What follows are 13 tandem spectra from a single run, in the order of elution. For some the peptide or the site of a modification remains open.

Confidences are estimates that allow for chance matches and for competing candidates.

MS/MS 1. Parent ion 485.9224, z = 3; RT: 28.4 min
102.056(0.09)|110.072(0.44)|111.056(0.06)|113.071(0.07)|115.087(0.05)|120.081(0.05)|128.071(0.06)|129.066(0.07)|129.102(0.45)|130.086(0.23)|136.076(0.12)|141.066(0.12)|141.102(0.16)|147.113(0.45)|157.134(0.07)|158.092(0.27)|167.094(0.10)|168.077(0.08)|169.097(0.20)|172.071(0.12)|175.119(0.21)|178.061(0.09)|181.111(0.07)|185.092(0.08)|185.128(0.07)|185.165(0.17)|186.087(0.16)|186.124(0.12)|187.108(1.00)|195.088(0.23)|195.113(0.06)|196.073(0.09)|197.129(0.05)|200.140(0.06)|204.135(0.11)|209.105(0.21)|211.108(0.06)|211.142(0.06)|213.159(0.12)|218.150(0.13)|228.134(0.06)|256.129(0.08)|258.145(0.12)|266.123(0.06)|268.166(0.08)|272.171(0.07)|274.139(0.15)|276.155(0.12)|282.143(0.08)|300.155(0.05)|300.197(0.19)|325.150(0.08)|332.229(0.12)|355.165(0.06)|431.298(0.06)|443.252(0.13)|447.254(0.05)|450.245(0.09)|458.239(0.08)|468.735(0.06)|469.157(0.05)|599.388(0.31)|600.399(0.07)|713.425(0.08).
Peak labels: y1 = 147.113 | y2 = 332.229 | y3 = 431.298 | y5 = 599.388 | y5++ = 300.197 | b2 = 186.087 | y1-H2O = 129.102 | y1-NH3 = 130.086 | b2-H2O = 168.077 | a2 = 158.092 | internal PAV = 268.166
Candidate sequences:
1. NAGNLANSDPAVK(+57.02)K | 0.40

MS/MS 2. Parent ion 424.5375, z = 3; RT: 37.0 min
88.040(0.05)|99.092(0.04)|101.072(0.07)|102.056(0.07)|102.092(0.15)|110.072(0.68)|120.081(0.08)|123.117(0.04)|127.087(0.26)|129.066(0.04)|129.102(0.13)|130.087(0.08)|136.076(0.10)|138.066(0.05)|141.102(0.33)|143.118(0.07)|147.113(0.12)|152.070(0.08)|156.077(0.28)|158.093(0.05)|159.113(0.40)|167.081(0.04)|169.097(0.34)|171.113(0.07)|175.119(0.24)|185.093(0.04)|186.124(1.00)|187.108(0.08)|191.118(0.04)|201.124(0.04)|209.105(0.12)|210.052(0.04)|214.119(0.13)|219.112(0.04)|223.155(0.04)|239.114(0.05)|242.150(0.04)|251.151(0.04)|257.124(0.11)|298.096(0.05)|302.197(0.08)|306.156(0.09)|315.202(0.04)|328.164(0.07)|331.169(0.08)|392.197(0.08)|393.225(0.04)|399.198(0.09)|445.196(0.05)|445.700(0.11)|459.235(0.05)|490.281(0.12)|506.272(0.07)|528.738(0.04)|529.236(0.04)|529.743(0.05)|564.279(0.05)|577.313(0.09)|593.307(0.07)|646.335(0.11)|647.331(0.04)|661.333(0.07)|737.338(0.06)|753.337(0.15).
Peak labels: y1 = 175.119 | y3 = 393.225 | y4 = 506.272 | y5 = 593.307 | y6 = 753.337 | y7++ = 445.700 | y9++ = 529.743 | b2 = 214.119 | y1-NH3 = 158.093 | a2 = 186.124 | internal PAH = 306.156 | immonium H = 110.072 | immonium F = 120.081
Candidate sequences:
1. NVPAHC(+57.02)SP(+15.99)AFR | 0.60
2. NVPAH(+15.99)C(+57.02)SPAFR | 0.10
Same sequence; the site is what is uncertain.

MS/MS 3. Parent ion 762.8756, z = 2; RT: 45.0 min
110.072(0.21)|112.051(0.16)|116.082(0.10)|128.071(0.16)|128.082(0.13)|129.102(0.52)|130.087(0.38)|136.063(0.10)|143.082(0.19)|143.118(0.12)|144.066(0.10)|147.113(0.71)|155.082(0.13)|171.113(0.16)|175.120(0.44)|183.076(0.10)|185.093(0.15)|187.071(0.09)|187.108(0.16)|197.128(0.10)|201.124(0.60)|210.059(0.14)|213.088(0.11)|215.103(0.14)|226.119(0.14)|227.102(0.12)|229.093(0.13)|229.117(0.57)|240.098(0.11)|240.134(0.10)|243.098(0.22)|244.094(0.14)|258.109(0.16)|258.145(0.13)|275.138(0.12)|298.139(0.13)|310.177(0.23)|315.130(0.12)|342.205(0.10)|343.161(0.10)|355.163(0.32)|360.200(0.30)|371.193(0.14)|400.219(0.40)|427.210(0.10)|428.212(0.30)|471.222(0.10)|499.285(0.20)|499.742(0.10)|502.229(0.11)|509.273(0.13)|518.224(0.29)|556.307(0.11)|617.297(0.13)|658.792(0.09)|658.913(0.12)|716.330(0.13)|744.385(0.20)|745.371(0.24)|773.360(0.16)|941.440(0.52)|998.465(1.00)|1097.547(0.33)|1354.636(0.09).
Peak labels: y1 = 175.120 | y3 = 360.200 | y7 = 716.330 | y8 = 773.360 | y10 = 941.440 | y10++ = 471.222 | y11 = 998.465 | y11++ = 499.742 | y12 = 1097.547 | b3 = 258.109 | b4 = 315.130 | b5 = 428.212 | b3-H2O = 240.098 | b6-H2O = 509.273 | a2 = 143.082 | a5 = 400.219 | internal GPA = 226.119 | internal SGL-H2O = 240.134 | internal AGD = 244.094 | internal SGL = 258.145 | internal P(+15.99)SGL = 371.193
Candidate sequences:
1. GP(+15.99)SGLVGPAGP(+15.99)AGDQGR | 0.50

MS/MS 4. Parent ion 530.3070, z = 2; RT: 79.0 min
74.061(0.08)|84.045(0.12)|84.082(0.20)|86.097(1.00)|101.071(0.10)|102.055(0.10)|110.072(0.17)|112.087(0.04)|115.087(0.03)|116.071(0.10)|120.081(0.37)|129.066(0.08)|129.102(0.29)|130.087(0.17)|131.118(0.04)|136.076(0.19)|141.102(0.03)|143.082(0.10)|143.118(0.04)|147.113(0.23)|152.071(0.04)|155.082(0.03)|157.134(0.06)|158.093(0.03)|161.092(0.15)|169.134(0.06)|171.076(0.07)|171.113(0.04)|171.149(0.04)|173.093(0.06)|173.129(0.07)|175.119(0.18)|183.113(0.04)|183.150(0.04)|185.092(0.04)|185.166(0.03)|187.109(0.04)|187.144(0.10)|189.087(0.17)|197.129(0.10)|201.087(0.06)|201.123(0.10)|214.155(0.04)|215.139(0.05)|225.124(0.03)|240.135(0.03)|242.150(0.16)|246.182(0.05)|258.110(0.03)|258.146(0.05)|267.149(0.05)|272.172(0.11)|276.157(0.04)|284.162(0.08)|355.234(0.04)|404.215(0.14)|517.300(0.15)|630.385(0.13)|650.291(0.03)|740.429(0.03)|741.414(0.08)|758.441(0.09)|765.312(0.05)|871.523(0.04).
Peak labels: y1 = 147.113 | y2 = 276.157 | y4 = 404.215 | y5 = 517.300 | y6 = 630.385 | y7 = 758.441 | y8 = 871.523 | b2 = 189.087 | y1-H2O = 129.102 | y1-NH3 = 130.087 | y2-H2O = 258.146 | y7-H2O = 740.429 | y7-NH3 = 741.414 | b2-H2O = 171.076 | b3-H2O = 284.162 | a2 = 161.092 | internal GA = 129.066 | internal LG-CO = 143.118 | internal LG = 171.113 | internal AE-CO = 173.093 | internal TI-CO = 187.144 | internal TI-H2O = 197.129 | internal AE = 201.087 | internal IQ-CO = 214.155 | internal TI = 215.139 | internal IQ = 242.150 | internal GAE = 258.110 | internal IQI = 355.234 | immonium T = 74.061 | immonium E-H2O = 84.045 | immonium K-NH3 = 84.082 | immonium L/I = 86.097 | immonium Q = 101.071 | immonium E = 102.055
Candidate sequences:
1. STIQILGAEK | 0.99
Modified residues: none
Precursor mass error: +2.1 ppm
Matched intensity: 66%

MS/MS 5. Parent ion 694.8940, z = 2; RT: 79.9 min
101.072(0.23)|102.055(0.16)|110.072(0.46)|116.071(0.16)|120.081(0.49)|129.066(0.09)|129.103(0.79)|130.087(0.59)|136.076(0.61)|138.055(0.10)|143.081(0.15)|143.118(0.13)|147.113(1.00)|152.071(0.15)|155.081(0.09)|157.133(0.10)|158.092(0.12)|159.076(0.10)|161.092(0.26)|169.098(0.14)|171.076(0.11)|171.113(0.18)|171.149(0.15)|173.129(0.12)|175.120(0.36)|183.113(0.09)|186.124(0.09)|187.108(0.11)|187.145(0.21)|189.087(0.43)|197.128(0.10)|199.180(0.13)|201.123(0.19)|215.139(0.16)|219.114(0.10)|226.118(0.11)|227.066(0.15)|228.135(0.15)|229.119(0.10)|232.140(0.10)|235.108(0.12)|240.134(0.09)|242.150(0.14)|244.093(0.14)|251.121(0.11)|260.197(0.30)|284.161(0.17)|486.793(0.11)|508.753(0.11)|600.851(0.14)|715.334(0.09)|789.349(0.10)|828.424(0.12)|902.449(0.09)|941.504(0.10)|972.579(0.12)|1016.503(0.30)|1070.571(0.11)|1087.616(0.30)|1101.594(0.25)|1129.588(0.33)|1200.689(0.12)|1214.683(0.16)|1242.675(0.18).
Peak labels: y1 = 147.113 | y2 = 260.197 | y8 = 972.579 | y8++ = 486.793 | y9 = 1087.616 | y10 = 1200.689 | y10++ = 600.851 | b2 = 189.087 | b8 = 902.449 | b9 = 1016.503 | b9++ = 508.753 | b10 = 1129.588 | b11 = 1242.675 | y1-H2O = 129.103 | y1-NH3 = 130.087 | y9-NH3 = 1070.571 | b2-H2O = 171.076 | b3-H2O = 284.161 | a2 = 161.092 | a10 = 1101.594 | immonium E = 102.055
Candidate sequences:
1. STIDTERVNLLK | 0.99
Modified residues: none
Precursor mass error: +4.6 ppm
Matched intensity: 47%

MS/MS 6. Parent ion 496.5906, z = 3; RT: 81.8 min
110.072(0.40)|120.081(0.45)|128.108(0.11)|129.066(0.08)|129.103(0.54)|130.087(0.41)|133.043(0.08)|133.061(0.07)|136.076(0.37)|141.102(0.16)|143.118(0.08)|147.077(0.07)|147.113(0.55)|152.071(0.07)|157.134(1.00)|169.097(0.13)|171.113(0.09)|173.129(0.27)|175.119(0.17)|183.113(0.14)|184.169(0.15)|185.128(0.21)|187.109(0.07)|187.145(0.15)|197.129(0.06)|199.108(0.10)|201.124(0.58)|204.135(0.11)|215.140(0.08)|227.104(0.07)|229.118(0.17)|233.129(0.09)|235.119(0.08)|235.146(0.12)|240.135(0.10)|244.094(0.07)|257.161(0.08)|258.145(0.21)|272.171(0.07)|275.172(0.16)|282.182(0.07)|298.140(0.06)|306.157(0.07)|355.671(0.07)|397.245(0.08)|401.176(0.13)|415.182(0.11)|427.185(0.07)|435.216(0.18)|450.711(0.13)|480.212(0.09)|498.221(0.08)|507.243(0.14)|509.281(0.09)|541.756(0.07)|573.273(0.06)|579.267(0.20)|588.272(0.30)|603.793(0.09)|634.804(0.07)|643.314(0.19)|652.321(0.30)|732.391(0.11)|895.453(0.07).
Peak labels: y1 = 147.113 | y2 = 275.172 | y11++ = 603.793 | y12++ = 652.321 | y12+++ = 435.216 | b2 = 185.128 | b3 = 282.182 | b10++ = 507.243 | y1-H2O = 129.103 | y1-NH3 = 130.087 | y2-H2O = 257.161 | y2-NH3 = 258.145 | y12-H2O++ = 643.314 | b11-H2O++ = 541.756 | a2 = 157.134 | internal PAH = 306.157 | immonium H = 110.072
Candidate sequences:
1. ALPAHSAVLDSLQK with a calcium ion in place of two protons (+37.947 Da); the site is not settled | 0.40

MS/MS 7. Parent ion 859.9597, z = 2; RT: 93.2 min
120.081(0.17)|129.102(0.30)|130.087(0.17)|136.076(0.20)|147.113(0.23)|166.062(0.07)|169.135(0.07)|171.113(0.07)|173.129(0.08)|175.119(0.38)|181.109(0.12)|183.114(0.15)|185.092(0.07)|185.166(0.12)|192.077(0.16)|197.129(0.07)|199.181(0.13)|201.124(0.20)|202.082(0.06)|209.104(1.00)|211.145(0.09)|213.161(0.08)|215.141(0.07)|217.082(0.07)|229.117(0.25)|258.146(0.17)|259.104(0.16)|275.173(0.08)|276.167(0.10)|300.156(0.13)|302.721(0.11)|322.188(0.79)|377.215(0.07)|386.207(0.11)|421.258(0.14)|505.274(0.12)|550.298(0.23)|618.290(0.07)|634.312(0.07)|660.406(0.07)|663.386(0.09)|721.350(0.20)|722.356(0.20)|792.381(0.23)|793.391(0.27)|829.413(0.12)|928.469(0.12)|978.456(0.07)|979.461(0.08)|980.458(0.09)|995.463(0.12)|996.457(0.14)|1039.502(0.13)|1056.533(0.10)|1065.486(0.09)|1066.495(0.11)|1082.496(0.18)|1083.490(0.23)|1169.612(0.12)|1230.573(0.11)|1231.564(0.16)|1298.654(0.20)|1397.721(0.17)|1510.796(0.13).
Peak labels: y1 = 147.113 | y2 = 275.173 | y8 = 829.413 | y9 = 928.469 | y10 = 1056.533 | y11 = 1169.612 | y12 = 1298.654 | y13 = 1397.721 | y14 = 1510.796 | b2 = 209.104 | b3 = 322.188 | b4 = 421.258 | b5 = 550.298 | b6 = 663.386 | y1-H2O = 129.102 | y1-NH3 = 130.087 | y2-NH3 = 258.146 | y3-H2O = 386.207 | y10-NH3 = 1039.502 | a2 = 181.109 | internal LV-CO = 185.166 | internal TI-H2O = 197.129 | internal VE-CO = 201.124 | internal LV = 213.161 | internal TI = 215.141 | internal VE = 229.117
Candidate sequences:
1. AHLVEIQVN(-17.03)GGTIEQK | 0.70

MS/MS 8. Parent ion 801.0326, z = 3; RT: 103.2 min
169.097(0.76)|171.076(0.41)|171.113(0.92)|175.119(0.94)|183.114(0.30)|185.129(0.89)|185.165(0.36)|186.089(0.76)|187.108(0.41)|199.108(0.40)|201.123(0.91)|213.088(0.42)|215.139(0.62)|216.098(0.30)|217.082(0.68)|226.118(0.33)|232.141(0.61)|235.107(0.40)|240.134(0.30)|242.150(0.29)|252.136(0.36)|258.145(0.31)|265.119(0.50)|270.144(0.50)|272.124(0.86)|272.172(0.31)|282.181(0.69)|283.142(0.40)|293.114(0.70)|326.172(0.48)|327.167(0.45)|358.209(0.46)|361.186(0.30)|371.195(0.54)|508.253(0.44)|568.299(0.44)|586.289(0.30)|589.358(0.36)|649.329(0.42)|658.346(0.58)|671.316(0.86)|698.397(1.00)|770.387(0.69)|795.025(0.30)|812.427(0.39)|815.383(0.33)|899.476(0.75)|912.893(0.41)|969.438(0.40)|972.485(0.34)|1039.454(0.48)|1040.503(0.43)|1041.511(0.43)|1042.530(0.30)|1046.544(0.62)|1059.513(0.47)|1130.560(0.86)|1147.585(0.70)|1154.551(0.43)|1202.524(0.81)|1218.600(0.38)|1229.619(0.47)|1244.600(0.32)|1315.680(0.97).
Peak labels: y1 = 175.119 | y2 = 232.141 | y3 = 361.186 | y4 = 508.253 | y5 = 671.316 | y6 = 770.387 | y9 = 1040.503 | y10 = 1154.551 | b2 = 171.113 | y9 M+1 = 1041.511
Candidate sequences:
1. VAYELC(+57.02)EDQHNNGVVYFEGR isolated at M+2 | 0.75
2. VAYELC(+57.02)EDQHNN(+0.98)GVVYFEGR isolated at M+1 | 0.05
The extra dalton could be deamidation or an isotope peak.

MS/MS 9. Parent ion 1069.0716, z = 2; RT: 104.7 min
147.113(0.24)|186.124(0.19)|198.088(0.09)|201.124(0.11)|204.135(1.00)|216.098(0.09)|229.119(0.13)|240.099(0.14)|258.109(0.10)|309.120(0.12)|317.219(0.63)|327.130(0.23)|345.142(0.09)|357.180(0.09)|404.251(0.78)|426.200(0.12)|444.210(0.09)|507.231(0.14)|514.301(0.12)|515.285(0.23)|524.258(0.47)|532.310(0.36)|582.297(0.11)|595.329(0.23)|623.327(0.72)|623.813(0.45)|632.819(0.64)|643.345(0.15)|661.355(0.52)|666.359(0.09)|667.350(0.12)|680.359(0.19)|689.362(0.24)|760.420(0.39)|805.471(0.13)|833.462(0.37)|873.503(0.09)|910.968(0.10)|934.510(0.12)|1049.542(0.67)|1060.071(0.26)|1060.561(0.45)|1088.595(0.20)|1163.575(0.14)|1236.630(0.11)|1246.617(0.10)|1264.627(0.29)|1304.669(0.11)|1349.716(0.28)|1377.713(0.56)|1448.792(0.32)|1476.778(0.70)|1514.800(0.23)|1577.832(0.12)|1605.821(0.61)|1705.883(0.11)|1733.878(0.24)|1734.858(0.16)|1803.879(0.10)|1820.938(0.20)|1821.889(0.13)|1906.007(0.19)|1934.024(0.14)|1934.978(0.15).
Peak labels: y1 = 147.113 | y2 = 204.135 | y3 = 317.219 | y4 = 404.251 | y5 = 532.310 | y6 = 661.355 | y7 = 760.420 | y8 = 873.503 | y10 = 1088.595 | y12 = 1304.669 | y14 = 1514.800 | b5 = 524.258 | b6 = 623.327 | b8 = 833.462 | b9 = 934.510 | b10 = 1049.542 | b11 = 1163.575 | b11++ = 582.297 | b12 = 1264.627 | b12++ = 632.819 | b13 = 1377.713 | b13++ = 689.362 | b14 = 1476.778 | b15 = 1605.821 | b16 = 1733.878 | b17 = 1820.938 | b17++ = 910.968 | b18 = 1934.024 | y2-H2O = 186.124 | y5-H2O = 514.301 | y5-NH3 = 515.285 | y6-H2O = 643.345 | b5-NH3 = 507.231 | b12-H2O = 1246.617 | b12-H2O++ = 623.813 | b13-H2O++ = 680.359 | b17-NH3 = 1803.879 | a6 = 595.329 | a8 = 805.471 | a12 = 1236.630 | a13 = 1349.716 | a14 = 1448.792 | a15 = 1577.832 | a16 = 1705.883 | a18 = 1906.007 | p-H2O++ = 1060.071 | p-NH3++ = 1060.561 | internal NT-H2O = 198.088 | internal SL = 201.124 | internal NT = 216.098 | internal VE = 229.119 | internal EQ-H2O = 240.099 | internal EQ = 258.109 | internal EQS-H2O = 327.130 | internal EQS = 345.142 | internal VEQ = 357.180 | internal ITDN = 444.210
Candidate sequences:
1. VD(-18.01)GNRVPITDNTIVEQSLGK | 0.80

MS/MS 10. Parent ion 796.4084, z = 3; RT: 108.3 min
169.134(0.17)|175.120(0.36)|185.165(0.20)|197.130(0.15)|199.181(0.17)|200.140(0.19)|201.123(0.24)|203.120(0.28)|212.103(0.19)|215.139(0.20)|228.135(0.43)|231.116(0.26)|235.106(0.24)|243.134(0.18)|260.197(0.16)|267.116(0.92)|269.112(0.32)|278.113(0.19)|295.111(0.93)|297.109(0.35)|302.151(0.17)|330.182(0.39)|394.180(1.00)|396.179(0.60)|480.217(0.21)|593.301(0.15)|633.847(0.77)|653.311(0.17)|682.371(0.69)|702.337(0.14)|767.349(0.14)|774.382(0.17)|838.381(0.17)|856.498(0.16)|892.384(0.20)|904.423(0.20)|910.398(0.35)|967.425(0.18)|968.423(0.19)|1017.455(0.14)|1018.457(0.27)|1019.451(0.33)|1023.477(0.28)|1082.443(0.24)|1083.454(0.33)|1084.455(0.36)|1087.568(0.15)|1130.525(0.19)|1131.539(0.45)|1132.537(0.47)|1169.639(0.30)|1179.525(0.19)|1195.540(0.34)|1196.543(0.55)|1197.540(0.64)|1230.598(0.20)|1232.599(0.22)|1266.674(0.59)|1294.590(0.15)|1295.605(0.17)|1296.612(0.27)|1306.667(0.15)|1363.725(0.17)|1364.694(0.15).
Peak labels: y1 = 175.120 | y7 = 856.498 | y10 = 1169.639 | y11 = 1266.674 | y11++ = 633.847 | y12 = 1363.725 | y12++ = 682.371 | b5 = 480.217 | b6 = 593.301 | b9 = 910.398 | b10 = 1023.477 | b9-H2O = 892.384 | b13-H2O = 1296.612
Candidate sequences:
1. EHAAALDSDLPPPTDQQAQLLR isolated at M+1 | 0.90
Modified residues: none
Matched intensity: 23%

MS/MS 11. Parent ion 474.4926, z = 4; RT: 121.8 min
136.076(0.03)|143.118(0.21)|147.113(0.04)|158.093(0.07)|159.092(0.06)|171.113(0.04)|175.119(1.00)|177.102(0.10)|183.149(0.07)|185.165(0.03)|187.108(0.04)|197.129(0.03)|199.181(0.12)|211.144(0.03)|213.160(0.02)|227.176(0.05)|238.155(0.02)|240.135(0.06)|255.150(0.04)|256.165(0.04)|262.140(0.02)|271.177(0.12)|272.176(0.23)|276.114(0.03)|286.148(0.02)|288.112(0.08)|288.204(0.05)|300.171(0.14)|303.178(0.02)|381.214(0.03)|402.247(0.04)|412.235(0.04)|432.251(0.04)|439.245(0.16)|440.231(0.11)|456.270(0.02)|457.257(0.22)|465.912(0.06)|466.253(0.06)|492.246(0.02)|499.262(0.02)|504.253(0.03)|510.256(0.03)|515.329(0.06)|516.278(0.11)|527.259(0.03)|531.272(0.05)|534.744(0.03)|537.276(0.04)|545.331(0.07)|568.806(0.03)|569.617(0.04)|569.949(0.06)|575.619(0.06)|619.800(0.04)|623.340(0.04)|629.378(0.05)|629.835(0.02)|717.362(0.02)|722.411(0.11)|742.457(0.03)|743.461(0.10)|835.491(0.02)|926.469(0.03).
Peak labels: -
Candidate sequences: none found

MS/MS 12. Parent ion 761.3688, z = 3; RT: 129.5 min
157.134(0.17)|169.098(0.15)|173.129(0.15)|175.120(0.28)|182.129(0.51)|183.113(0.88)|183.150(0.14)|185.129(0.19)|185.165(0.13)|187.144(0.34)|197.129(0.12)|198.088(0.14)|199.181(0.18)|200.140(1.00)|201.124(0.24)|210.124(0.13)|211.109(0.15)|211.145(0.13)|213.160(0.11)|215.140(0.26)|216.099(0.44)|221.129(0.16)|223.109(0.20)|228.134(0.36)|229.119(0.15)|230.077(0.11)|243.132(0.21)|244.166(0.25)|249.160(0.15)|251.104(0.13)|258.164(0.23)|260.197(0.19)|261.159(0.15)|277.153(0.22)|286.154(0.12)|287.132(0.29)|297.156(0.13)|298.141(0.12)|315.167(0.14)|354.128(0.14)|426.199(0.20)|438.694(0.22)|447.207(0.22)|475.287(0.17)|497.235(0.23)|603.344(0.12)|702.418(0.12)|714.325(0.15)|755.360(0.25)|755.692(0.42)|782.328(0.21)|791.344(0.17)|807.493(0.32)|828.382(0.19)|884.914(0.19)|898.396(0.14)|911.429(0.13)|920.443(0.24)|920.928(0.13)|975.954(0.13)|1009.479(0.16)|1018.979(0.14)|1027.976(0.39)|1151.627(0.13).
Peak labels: y2 = 260.197 | y4 = 475.287 | y5 = 603.344 | y6 = 702.418 | y12++ = 714.325 | y14++ = 828.382 | y15++ = 884.914 | y16++ = 920.443 | y18++ = 1027.976 | b2 = 228.134 | b3 = 315.167 | y16-H2O++ = 911.429 | y17-NH3++ = 975.954 | y18-H2O++ = 1018.979 | b2-H2O = 210.124 | b2-NH3 = 211.109 | b3-H2O = 297.156 | b3-NH3 = 298.141 | b4-NH3 = 426.199 | b5-NH3 = 497.235 | a2 = 200.140 | p-H2O+++ = 755.360 | p-NH3+++ = 755.692
Candidate sequences:
1. QVSQALIDLETNDDVQSQLK + a calcium ion in place of two protons (+37.947 Da) (site open) | 0.90

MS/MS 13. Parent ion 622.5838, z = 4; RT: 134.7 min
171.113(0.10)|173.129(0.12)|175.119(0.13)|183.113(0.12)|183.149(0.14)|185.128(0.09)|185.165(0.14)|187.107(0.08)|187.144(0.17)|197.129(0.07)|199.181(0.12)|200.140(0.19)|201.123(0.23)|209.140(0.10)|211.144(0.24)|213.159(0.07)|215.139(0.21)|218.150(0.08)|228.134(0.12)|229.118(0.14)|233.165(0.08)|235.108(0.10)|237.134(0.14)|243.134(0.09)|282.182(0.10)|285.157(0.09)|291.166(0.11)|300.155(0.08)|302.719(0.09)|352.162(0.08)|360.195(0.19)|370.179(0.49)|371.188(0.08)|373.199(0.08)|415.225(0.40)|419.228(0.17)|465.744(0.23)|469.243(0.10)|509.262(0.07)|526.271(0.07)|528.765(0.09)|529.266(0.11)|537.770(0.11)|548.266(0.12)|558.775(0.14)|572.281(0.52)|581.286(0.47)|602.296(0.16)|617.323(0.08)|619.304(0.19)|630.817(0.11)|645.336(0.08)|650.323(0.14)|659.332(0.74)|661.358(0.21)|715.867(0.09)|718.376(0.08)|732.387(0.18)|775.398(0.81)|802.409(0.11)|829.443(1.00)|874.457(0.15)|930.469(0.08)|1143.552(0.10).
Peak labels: y2 = 218.150 | y4 = 419.228 | y5 = 548.266 | y6 = 661.358 | y7 = 732.387 | y8 = 829.443 | y8++ = 415.225 | b2 = 237.134 | b3 = 352.162 | b5 = 602.296 | b7 = 802.409 | b8 = 930.469 | b8++ = 465.744 | b9++ = 509.262 | b10++ = 537.770 | b11++ = 581.286 | b12++ = 630.817 | b13++ = 659.332 | b14++ = 715.867 | y2-H2O = 200.140 | y2-NH3 = 201.123 | b10-H2O++ = 528.765 | b10-NH3++ = 529.266 | b11-H2O = 1143.552 | b11-H2O++ = 572.281 | b13-H2O++ = 650.323 | a2 = 209.140 | internal GI = 171.113 | internal LP-CO = 183.149 | internal AL = 185.128 | internal SV = 187.107 | internal LP = 211.144 | internal LE-CO = 215.139 | internal IN = 228.134 | internal DL = 229.118 | internal LE = 243.134 | internal LPA = 282.182 | internal GIN = 285.157
Candidate sequences:
1. HVDLHSLQSGSVGINLPALENSAK isolated at M+1 | 0.99
Modified residues: none
Matched intensity: 65%

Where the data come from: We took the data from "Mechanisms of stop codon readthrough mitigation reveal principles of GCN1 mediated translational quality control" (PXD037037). Species listed for the study: Caenorhabditis elegans and Homo sapiens. Protease for the digest: trypsin. Acquisition details: instrument Q Exactive HF, fragmentation HCD.